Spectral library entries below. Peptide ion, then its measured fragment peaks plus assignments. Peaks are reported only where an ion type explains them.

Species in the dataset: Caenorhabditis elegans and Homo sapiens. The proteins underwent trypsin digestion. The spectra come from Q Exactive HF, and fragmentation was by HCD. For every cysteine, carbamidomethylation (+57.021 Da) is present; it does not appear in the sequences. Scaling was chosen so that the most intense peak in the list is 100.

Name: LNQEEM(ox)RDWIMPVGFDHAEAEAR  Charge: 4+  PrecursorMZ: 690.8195
197.128:19 internal PV;
200.139:13 a2;
211.108:18 b2-NH3;
228.135:26 b2;
246.156:61 y2;
254.150:15 internal PVG;
392.190:31 y7(2+);
446.235:23 y4;
516.247:16 internal PVGFD;
551.749:66 y10(2+);
575.278:29 y5;
601.280:22 y11(2+);
646.313:54 y6;
649.811:100 y12(2+);
715.331:21 y13(2+);
783.375:54 y7;
898.396:29 y8;
1045.479:11 y9;
1102.489:59 y10;
1218.510:14 b9;
1298.611:47 y12
Certainty: very high

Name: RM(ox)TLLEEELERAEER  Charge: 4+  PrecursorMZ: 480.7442
175.119:100 y1;
304.163:54 y2;
405.192:74 b3;
451.739:36 y7(2+);
516.259:60 y8(2+);
518.276:76 b4;
580.781:84 y9(2+);
631.362:37 b5;
645.303:93 y10(2+);
701.845:57 y11(2+)
Certainty: very high

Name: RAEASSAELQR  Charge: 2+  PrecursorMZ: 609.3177
84.045:9 imm(E-H2O);
86.097:26 imm(L/I);
101.072:12 imm(Q);
102.056:14 imm(E);
112.087:12 imm(R-NH3);
131.082:15 internal AS-CO;
157.109:14 y1-H2O;
158.093:10 y1-NH3;
159.076:9 internal AS;
175.119:63 y1;
286.150:8 y2-NH3;
357.186:10 b3;
416.262:17 y3;
600.313:17 p-H2O(2+);
600.803:100 p-NH3(2+);
785.345:8 b8-NH3;
802.369:34 b8;
861.446:10 y8;
915.453:12 b9;
990.479:11 y9;
1043.504:12 b10;
1061.533:15 y10
Certainty: very high

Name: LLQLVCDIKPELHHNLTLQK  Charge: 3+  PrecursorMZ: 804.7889
199.181:82 a2;
214.155:26 internal LQ-CO;
227.176:40 b2;
242.150:57 internal LQ;
257.162:17 y2-H2O;
258.144:32 y2-NH3;
275.172:15 y2;
276.065:38 internal CD;
341.219:24 internal QLV;
355.234:100 b3;
375.133:32 internal VCD;
389.147:30 internal CDI;
468.319:16 b4;
488.217:25 internal LVCD;
489.304:15 y4;
665.370:29 y11(2+);
716.429:17 y6;
729.415:27 y12(2+);
853.495:28 y7;
923.488:54 y15(2+);
973.022:44 y16(2+);
1029.564:23 y17(2+);
1085.077:25 y18-NH3(2+);
1329.729:74 y11
Certainty: very high